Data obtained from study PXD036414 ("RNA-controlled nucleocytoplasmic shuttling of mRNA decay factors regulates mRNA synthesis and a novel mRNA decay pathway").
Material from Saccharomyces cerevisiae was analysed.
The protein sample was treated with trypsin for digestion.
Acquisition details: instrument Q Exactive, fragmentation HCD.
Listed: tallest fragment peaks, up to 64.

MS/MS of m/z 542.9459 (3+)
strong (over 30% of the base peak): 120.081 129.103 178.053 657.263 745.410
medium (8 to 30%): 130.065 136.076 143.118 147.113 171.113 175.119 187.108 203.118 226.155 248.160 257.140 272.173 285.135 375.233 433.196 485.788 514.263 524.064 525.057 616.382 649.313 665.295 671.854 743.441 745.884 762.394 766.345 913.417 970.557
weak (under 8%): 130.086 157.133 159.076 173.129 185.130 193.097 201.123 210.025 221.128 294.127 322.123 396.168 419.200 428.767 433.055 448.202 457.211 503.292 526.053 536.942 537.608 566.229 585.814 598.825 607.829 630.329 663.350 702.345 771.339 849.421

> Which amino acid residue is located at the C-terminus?
Arginine, R.

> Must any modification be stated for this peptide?
No reportable modification.

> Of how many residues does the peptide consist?
The peptide is 13 residues long.

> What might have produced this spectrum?
HFEENPKELQSLR
Reliability: 0.99
Could also be: none found

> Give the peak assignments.
Imm-F 120.081, y1 175.119, a2 257.140, b2 285.135, y3 375.233, b3-H2O 396.168, b7-NH3^2 433.196, y8^2 485.788, y4 503.292, p-H2O^3 536.942, y10-NH3^2 598.825, y5 616.382, b5 657.263, y11-NH3^2 663.350, y11^2 671.854, y6 745.410, y8 970.557